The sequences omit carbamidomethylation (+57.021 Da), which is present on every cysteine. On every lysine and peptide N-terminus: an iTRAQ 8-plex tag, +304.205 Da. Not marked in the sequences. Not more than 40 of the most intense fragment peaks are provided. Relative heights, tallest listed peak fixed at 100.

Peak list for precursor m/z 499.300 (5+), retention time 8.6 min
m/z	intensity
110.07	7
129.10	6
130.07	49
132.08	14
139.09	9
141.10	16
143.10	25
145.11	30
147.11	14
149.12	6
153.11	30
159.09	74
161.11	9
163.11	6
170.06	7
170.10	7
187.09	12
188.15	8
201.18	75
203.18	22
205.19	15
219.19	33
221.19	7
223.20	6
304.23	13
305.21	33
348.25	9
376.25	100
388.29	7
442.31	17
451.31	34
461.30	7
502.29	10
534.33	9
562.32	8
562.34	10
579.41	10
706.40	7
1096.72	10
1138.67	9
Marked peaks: b1 at 376.25, immonium W at 159.09, y1 at 451.31, cleaved tag at 305.21, y2++ at 442.31, b2 at 562.34, y4 at 1096.72, a2 at 534.33, b5 at 1138.67, a1 at 348.25, int(SGKE) at 706.40
Candidate: AWSGKEENVKK
Estimated probability: 0.99
Modifications: only the fixed ones; Monoisotopic mass: 2491.4833 Da; Bond coverage: 6 of 10

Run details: Sample origin: Arachis hypogaea. Experimental condition: run type: fraction series; material: shell; extract: high-pH reversed-phase peptide fraction; itraq channels: mixed treatment conditions. Proteolysis was carried out with trypsin. Instrument for these spectra: TripleTOF 5600.